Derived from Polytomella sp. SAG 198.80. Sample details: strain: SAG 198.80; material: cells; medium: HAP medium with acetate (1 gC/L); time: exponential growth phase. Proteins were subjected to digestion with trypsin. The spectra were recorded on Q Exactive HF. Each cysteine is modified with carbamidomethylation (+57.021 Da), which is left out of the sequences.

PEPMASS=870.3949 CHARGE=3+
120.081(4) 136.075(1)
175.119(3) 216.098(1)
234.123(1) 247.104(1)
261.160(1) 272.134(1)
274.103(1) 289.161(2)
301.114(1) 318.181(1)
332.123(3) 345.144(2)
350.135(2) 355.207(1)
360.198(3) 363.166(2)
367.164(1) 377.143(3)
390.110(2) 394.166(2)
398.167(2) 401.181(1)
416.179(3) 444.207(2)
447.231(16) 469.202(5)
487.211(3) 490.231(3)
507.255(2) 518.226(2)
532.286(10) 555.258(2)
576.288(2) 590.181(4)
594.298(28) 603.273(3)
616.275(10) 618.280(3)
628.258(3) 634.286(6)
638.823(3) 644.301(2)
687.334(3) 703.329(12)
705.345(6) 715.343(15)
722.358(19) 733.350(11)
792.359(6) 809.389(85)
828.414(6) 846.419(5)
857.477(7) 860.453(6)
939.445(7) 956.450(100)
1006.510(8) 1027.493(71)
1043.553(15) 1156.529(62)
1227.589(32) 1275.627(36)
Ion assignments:
175.119  y(1)+ +R
289.161  y(2)+ +N
360.198  y(3)+ +A
447.231  y(4)+ +S
594.298  y(5)+ +F
722.358  y(6)+ +Q
809.389  y(7)+ +S
956.450  y(8)+ +F
1027.493  y(9)+ +A
1156.529  y(10)+ +E
416.179  b(5)+
487.211  b(6)+ +A
634.286  b(7)+ +F
733.350  b(8)+ +V
272.134  y(2)-NH3+
576.288  y(5)-H2O+
792.359  y(7)-NH3+
398.167  b(5)-H2O+
469.202  b(6)-H2O+
616.275  b(7)-H2O+
715.343  b(8)-H2O+
828.414  b(9)-H2O+
216.098  internal-SQ
261.160  internal-LF
274.103  internal-TGD
318.181  internal-AFV
363.166  internal-FSQ
377.143  internal-FGGD
390.110  internal-GGDC
120.081  F immonium
Ranking:
* AATGDAFVLFGGDCAEAFSQFSANR (confidence 99%)
Molecular formula: C114H165N31O38S
Theoretical neutral mass: 2608.1653 Da
Precursor error: -0.9 ppm
Bonds covered: 14 of 24
Source protein: Phospho-2-dehydro-3-deoxyheptonate aldolase (PPAR00522_LOCUS17952, A0A7S0YNX8)
Location: 111-135
Neutral mass: 2608.163 Da
Order not shown by the fragments: A1-D5, L9-A15